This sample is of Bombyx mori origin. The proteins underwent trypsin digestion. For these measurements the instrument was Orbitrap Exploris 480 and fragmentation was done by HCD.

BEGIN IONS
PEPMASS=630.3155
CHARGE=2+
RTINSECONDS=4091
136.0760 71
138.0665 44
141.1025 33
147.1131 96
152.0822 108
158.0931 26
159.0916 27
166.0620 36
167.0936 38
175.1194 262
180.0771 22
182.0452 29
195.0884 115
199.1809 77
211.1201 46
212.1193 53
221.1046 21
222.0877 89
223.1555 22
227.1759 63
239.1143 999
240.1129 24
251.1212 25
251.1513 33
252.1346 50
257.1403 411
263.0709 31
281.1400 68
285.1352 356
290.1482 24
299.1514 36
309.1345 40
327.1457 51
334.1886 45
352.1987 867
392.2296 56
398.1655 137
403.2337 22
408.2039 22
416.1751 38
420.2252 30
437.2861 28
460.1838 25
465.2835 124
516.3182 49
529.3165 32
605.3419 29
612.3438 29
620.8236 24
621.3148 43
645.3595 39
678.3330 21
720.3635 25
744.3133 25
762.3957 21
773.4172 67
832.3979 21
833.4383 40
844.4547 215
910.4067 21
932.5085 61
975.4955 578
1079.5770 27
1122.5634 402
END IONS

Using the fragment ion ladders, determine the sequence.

The precursor has m/z 630.3155 and charge 2+, which gives a neutral mass of 1258.616 Da.

y ladder as read from the C-terminus, with water plus a proton (19.018) as the base:
y1 175.1194: +156.1016 = R
y2 290.1482: +115.0288 = D
y3 403.2337: +113.0855 = L/I
y4 516.3182: +113.0845 = L/I
y5 645.3595: +129.0413 = E
y6 773.4172: +128.0577 = Q
y7 844.4547: +71.0375 = A
y8 975.4955: +131.0408 = M
y9 1122.5634: +147.0679 = F
Remaining mass between the last y ion and MH+: 137.06 = H

b series, reading in from the N-terminus, initial value a proton (1.007):
b2 285.1352: +284.1279 = a gap, perhaps F + H
b3 416.1751: +131.0399 = M
b? 744.3133: +328.1382 = an unread stretch

The match is HFMAQEILDR (calculated mass 1258.613 Da). Caveat: nothing in these steps tells L from I.

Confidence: 99%
Marked peaks: y1-NH3+ at 158.0931 | y1+ at 175.1194 | int. IL-CO at 199.1809 | int. IL at 227.1759 | a2+ at 257.1403 | b2+ at 285.1352 | y2+ at 290.1482 | b3-H2O+ at 398.1655 | y3+ at 403.2337 | b3+ at 416.1751 | int. MAQE at 460.1838 | y4+ at 516.3182 | precursor-H2O++ at 621.3148 | y5+ at 645.3595 | b6+ at 744.3133 | y6+ at 773.4172 | y7+ at 844.4547 | y8+ at 975.4955 | y9+ at 1122.5634